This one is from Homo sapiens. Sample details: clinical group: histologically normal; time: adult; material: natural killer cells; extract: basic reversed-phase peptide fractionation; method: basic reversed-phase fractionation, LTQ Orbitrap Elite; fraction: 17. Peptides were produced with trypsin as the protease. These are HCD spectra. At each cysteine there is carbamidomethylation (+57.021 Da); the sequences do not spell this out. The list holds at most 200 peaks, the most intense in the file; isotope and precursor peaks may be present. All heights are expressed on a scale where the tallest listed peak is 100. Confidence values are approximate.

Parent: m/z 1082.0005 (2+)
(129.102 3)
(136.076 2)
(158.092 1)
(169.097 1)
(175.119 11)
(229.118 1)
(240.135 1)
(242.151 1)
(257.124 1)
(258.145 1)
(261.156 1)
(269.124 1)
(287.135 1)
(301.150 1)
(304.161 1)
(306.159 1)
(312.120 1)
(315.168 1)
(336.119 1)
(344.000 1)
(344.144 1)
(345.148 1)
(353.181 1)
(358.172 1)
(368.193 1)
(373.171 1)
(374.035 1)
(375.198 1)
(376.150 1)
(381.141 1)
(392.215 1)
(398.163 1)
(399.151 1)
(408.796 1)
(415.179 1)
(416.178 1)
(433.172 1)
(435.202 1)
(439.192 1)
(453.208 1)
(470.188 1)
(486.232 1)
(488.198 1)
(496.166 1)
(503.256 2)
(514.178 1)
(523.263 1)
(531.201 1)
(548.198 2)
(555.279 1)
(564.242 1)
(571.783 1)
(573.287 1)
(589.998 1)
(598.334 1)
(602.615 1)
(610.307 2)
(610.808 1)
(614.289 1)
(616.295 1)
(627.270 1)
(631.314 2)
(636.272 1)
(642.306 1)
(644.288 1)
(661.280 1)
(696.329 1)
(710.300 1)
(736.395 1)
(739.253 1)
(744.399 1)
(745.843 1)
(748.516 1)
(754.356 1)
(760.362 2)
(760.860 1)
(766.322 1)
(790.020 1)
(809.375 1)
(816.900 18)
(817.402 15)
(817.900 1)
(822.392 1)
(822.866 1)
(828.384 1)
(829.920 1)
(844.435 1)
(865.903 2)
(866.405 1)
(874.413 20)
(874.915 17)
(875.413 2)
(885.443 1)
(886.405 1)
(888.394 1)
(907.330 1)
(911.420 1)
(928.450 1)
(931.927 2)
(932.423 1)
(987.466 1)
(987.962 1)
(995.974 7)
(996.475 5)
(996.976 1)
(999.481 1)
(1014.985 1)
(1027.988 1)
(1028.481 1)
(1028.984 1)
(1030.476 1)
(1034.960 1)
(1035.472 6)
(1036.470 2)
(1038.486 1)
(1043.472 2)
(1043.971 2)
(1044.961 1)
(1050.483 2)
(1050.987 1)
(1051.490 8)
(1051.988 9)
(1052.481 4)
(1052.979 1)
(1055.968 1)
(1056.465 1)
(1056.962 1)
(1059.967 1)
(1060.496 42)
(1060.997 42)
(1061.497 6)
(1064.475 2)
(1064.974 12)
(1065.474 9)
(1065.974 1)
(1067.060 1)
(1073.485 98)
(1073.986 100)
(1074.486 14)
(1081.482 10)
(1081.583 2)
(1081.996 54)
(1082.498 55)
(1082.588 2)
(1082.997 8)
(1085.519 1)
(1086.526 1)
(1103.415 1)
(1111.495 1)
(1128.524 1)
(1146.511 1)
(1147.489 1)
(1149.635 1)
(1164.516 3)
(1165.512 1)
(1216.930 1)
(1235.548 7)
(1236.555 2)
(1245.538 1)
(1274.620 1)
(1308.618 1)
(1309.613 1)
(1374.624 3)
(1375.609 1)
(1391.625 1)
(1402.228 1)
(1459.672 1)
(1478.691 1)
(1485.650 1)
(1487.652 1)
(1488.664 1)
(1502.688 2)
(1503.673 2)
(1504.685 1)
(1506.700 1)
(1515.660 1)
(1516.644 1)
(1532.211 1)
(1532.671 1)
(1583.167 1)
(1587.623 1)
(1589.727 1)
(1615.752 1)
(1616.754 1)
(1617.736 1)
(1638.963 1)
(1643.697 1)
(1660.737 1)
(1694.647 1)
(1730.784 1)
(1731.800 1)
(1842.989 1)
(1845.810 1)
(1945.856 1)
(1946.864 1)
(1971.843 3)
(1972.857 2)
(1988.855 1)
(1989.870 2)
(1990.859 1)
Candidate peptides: {"[Carbamyl]-EKDDIQRAECMLQQAER": "high"}
Modifications: carbamylation on the N-terminus
Elemental formula: C85H143N29O33S2
Intensity explained: 68%
From protein: Plastin-2 (LCP1, P13796)
Organism: Homo sapiens
Precursor neutral mass: 2161.986 Da
Residues whose order the peaks leave open: C10-M11
Annotated peaks: 1073.99 p-NH3 2+ iso1, 1073.49 p-NH3 2+, 1082.50 p 2+ iso1, 1082.00 p 2+, 874.41 y14 2+, 816.90 y13 2+, 874.92 y14 2+ iso1, 817.40 y13 2+ iso1, 1074.49 p-NH3 2+ iso2, 175.12 y1, 1083.00 p 2+ iso2, 1235.55 y10, 995.97 y16 2+, 1035.47 y8, 996.48 y16 2+ iso1, 1164.52 y9, 1374.62 y11-NH3, 1971.84 b16-NH3, 1236.56 y10 iso1, 875.41 y14 2+ iso2, 931.93 y15 2+, 1972.86 b16-NH3 iso1, 865.90 y14-NH3 2+, 503.26 y4, 1502.69 y12-NH3, 1036.47 y8 iso1, 631.31 y5, 760.36 y12 2+, 866.41 y14-NH3 2+ iso1, 375.20 y3, 1128.52 b9, 514.18 b4-NH3, 744.40 y6, 531.20 b4, 817.90 y13 2+ iso2, 696.33 y11 2+, 304.16 y2, 996.98 y16 2+ iso2, 1515.66 b12-NH3, 987.96 y16-NH3 2+ iso1, 760.86 y12 2+ iso1, 486.23 y4-NH3, 1165.51 y9 iso1, 1111.50 b9-NH3, 416.18 b3, 987.47 y16-NH3 2+, 911.42 b7-NH3, 614.29 y5-NH3, 1615.75 y13-NH3, 158.09 y1-NH3, 1504.69 a12, 932.42 y15 2+ iso1, 1660.74 b13, 928.45 b7, 1730.78 y14-NH3, 287.14 y2-NH3, 1532.67 b12, 242.15 internal-IQ, 1845.81 y15-NH3, 644.29 b5, 710.30 b11 2+, 1731.80 y14-NH3 iso1, 1146.51 y9-H2O, 301.15 b2, 1616.75 y13-NH3 iso1, 999.48 b8, 616.30 a5, 636.27 b10-NH3 2+, 358.17 y3-NH3, 257.12 internal-QQ, 1147.49 y9-NH3, 344.14 internal-DDI, 399.15 b3-NH3, 398.16 b3-H2O, 229.12 internal-DI